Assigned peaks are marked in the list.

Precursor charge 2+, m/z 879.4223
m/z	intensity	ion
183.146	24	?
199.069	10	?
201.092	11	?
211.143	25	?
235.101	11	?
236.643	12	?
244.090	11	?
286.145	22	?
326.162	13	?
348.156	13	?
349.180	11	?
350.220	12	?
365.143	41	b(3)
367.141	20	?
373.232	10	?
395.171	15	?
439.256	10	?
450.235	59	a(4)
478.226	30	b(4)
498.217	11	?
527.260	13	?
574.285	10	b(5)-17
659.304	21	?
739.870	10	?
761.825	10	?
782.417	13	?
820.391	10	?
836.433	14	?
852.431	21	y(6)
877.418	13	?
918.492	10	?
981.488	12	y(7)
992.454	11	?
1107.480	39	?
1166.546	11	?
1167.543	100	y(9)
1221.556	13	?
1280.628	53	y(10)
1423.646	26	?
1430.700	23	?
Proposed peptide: YSNILGEENTYLWR [85%]
Chemical formula: C80H116N20O25; Monoisotopic mass: 1756.8420 Da; Explained intensity: 41%; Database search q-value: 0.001; Residues whose order the peaks leave open: Y1-N3, G6-E7, N9-R14

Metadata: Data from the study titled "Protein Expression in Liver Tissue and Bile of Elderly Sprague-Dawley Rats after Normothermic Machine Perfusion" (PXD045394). Taxon: Rattus norvegicus. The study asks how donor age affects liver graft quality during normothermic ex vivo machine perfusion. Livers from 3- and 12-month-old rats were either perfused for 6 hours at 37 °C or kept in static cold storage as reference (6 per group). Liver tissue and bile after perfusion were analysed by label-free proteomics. Recorded for this sample: strain: Sprague-Dawley; material: liver tissue. Proteolytic enzyme: trypsin. Instrument used: impact II.